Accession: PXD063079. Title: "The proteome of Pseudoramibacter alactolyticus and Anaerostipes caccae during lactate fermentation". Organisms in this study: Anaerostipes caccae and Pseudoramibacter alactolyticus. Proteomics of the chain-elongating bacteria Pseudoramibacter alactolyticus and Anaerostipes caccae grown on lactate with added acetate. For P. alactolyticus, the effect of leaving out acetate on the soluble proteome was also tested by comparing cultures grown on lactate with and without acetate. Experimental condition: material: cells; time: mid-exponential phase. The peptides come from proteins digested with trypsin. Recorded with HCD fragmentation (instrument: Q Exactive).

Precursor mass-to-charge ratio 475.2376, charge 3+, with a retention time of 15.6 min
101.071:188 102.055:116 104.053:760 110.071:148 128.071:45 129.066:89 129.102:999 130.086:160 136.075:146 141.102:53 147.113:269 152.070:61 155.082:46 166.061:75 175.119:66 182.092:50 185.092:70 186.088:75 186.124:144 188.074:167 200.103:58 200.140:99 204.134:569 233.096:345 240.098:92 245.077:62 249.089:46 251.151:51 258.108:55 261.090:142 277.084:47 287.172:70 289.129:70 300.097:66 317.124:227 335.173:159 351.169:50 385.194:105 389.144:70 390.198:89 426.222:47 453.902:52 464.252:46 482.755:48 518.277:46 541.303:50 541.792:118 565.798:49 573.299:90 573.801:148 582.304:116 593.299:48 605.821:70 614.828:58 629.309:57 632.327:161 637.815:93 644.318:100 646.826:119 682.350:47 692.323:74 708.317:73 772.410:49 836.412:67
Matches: {"MEQAKKDEIM(ox)GK": "99%"}
Elemental formula: C58H102N16O21S2; Theoretical neutral mass: 1422.6847 Da; Protein match: 3-hydroxybutyryl-CoA dehydrogenase (HMP0721_1665, E6MHW0); Protein positions: 57-68
Matched peaks:
imm Q	101.071
imm E	102.055
imm M	104.053
y1-18	129.102
y1-17	130.086
y1	147.113
y2-18	186.124
QA internal	200.103
AK internal	200.140
y2	204.134
a2	233.096
EQ-18 internal	240.098
DE internal	245.077
EQ internal	258.108
b2	261.090
y3-64	287.172
y3	351.169
b3	389.144
precursor-64^3	453.902
y4	464.252
y8^2	482.755
y9^2	518.277
y10-18^2	573.299
y10-17^2	573.801
y10^2	582.304
y5	593.299
y11-64^2	614.828
y11-18^2	637.815
y6-64	644.318
y11^2	646.826
y6	708.317
y7	836.412